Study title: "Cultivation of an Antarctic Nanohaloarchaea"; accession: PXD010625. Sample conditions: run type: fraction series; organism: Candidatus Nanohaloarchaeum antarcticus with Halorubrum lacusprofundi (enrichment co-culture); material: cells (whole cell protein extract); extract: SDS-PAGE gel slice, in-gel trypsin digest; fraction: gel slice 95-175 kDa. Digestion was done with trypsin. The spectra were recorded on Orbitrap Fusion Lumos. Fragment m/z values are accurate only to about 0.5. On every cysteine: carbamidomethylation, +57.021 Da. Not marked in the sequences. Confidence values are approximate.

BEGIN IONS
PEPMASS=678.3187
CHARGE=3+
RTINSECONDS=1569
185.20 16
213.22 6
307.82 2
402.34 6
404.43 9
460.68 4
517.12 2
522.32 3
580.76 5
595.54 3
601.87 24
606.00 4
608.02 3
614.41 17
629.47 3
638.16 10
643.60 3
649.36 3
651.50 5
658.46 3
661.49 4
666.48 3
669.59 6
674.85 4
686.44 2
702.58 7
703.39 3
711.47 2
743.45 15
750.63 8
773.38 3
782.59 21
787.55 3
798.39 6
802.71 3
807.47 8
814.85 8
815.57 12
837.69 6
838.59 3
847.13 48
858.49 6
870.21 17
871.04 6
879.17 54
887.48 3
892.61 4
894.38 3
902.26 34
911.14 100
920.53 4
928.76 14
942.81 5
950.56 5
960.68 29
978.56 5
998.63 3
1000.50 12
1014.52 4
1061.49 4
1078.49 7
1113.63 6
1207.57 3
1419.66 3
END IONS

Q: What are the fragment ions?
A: 402.34 [y3 +NIR], 614.41 [y5 +PD], 307.82 [y5 2+], 743.45 [y6 +E], 858.49 [y7 +D], 638.16 [y10 2+ +RLM[Oxidation]], 702.58 [y11 2+ +E], 782.59 [y12 2+ +C], 847.13 [y13 2+ +E], 911.14 [y14 2+ +Q], 960.68 [y15 2+ +V], 213.22 [b2 +IV], 1419.66 [b11], 902.26 [y14-H2O 2+], 601.87 [y14-H2O 3+], 185.20 [a2]

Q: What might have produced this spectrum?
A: IVQECERLM[Oxidation]DEPDNIR (confidence 0.99)

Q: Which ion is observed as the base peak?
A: It is y14 2+ at m/z 911.14: the last 14 residues (QECERLMDEPDNIR), charge 2+.